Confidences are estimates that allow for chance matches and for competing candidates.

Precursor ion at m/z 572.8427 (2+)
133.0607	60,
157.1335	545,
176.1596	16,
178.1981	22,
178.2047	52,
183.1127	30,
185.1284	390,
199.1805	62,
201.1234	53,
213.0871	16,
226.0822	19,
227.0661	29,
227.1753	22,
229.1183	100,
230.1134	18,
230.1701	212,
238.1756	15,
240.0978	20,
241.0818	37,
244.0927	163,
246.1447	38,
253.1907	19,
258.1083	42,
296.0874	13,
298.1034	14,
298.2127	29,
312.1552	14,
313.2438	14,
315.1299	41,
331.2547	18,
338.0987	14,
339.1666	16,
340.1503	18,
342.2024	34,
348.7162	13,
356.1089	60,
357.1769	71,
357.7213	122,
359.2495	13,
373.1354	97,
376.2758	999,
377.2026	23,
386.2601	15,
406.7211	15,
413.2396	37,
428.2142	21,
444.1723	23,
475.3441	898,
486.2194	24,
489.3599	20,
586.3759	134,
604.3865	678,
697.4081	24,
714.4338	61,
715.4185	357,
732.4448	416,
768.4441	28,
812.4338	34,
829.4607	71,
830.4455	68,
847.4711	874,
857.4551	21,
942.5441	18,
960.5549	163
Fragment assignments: 376.2758 is y1+, 475.3441 is y2+, 604.3865 is y3+, 732.4448 is y4+, 847.4711 is y5+, 960.5549 is y6+, 185.1284 is b2+, 298.2127 is b3+, 413.2396 is b4+, 359.2495 is y1-NH3+, 586.3759 is y3-H2O+, 714.4338 is y4-H2O+, 715.4185 is y4-NH3+, 357.7213 is y4-H2O++, 829.4607 is y5-H2O+, 830.4455 is y5-NH3+, 942.5441 is y6-H2O+, 157.1335 is a2+, 199.1805 is int LI-CO, 201.1234 is int ID-CO, 227.1753 is int LI, 229.1183 is int ID, 230.1134 is int QE-CO, 240.0978 is int QE-H2O, 244.0927 is int DQ, 258.1083 is int QE, 342.2024 is int LID, 357.1769 is int IDQ, 373.1354 is int DQE, 486.2194 is int IDQE, 230.1701 is cleaved tag
Suggested sequence: ALIDQEVK(tmt) (secure)
Modifications: a TMT 6/10/11-plex tag on K8
Monoisotopic mass: 1143.6702 Da
Bond coverage: 6 of 7
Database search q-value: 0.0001
Organism: Mus musculus
Observed mass: 1143.671 Da
Stretches of unproven order: A1-L2

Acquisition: Species of origin: Mus musculus. Sample details: run type: fraction series; material: liver; genotype: Hlcs floxed; time: 24 h fasted; tmt mix: eGFP-injected control and iCre-injected Hlcs liver knockout; fraction: 11. Digested with trypsin. MS instrument: Orbitrap Fusion Lumos | fragmentation: HCD.